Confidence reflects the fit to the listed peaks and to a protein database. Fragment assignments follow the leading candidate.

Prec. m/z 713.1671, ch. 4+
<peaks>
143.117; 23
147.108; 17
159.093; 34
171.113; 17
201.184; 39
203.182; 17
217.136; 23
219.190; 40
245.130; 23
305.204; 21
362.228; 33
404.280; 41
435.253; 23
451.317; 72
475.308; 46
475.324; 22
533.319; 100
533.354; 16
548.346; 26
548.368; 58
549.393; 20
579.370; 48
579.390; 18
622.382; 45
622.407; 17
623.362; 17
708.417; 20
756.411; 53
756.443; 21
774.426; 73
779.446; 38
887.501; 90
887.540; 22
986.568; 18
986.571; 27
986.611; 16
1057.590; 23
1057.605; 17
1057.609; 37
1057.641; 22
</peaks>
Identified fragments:
451.32	y1
579.37	y3
708.42	y4
779.45	y5
404.28	b1
533.32	b2
774.43	b5
887.50	b6
986.57	b7
1057.61	b8
756.41	b5-H2O
143.12	internal-VA-CO
171.11	internal-VA
Interpretation: [iTRAQ8plex]-VEPGSIVAVFGLGTVGLAVAEGAK[iTRAQ8plex] (probable)
Calculated mass: 2848.6524 Da
Precursor error: -4.6 ppm
Matched intensity: 48%
Bonds covered: 10 of 23
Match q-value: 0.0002
Precursor neutral mass: 2848.639 Da

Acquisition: The sample derives from Arachis hypogaea. Sample details: run type: fraction series; material: shell; extract: high-pH reversed-phase peptide fraction; itraq channels: mixed treatment conditions. The sample was digested using trypsin. Instrument | TripleTOF 5600.